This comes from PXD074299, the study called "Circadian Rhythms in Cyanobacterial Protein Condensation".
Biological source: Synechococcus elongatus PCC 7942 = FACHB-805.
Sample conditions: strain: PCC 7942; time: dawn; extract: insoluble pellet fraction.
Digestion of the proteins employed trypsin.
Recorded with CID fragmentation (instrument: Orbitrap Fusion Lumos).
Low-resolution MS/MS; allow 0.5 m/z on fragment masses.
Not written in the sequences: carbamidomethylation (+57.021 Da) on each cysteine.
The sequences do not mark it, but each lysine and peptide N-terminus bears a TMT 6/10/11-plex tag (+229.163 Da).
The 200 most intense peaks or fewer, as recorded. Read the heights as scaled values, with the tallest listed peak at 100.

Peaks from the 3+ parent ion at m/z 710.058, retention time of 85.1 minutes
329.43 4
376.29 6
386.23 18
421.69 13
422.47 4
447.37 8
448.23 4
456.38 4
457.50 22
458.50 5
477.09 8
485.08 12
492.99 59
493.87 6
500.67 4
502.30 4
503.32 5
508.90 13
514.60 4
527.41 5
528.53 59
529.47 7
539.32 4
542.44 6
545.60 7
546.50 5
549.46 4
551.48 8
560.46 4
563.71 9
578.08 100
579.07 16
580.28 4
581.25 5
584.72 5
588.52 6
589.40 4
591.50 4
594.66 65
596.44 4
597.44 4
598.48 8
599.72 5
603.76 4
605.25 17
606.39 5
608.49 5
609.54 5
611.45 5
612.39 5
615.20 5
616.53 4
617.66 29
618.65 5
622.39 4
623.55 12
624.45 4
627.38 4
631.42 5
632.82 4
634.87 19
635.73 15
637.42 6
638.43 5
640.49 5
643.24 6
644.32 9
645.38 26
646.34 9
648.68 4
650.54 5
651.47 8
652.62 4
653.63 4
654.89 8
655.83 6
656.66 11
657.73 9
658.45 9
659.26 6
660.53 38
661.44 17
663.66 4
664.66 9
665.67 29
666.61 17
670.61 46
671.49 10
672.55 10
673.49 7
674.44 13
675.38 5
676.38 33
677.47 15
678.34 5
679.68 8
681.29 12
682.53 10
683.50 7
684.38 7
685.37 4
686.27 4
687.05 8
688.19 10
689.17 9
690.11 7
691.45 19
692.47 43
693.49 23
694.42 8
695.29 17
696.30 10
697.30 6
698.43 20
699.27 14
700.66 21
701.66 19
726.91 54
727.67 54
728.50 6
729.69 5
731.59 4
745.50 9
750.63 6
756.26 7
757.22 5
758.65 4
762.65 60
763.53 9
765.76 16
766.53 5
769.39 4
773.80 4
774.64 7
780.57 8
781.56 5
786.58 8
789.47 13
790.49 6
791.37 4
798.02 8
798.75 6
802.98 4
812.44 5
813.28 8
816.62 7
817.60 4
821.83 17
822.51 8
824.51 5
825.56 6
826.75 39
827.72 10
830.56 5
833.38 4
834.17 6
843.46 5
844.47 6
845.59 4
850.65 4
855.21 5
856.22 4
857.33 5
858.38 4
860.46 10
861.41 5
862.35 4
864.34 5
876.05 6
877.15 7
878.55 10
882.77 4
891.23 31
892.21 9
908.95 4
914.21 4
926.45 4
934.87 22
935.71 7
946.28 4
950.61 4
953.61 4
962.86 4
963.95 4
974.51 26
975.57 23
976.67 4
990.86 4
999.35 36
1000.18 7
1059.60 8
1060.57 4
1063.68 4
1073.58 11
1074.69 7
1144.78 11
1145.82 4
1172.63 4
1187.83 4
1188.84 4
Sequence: RGGSAIAAAAVNAIAQESEL
Match probability: 0.99
Runners-up: none
PTMs: only the fixed ones; Elemental formula: C87[13C]4H155N26[15N]O31; Bonds covered: 12 of 19; Organism: Synechococcus elongatus; Precursor neutral mass: 2127.152 Da; Residues the ladder does not order: R1-A5, I6-A8, S18-E19
Ion assignments:
578.08: b11 2+
762.65: b15 2+
528.53: b10 2+
492.99: b9 2+
726.91: b14 2+
670.61: b13 2+
826.75: b16 2+
999.35: b19 2+
676.38: y6
891.23: b17 2+
974.51: y9
457.50: b8 2+
634.87: b12 2+
386.23: b1 or b6 2+
605.25: y5
677.47: y6 M+1
789.47: y7
1144.78: y11
1073.58: y10
860.46: y8
658.45: b5
477.09: y4
1074.69: y10 M+1
790.49: y7 M+1
861.41: y8 M+1
606.39: y5 M+1
1145.82: y11 M+1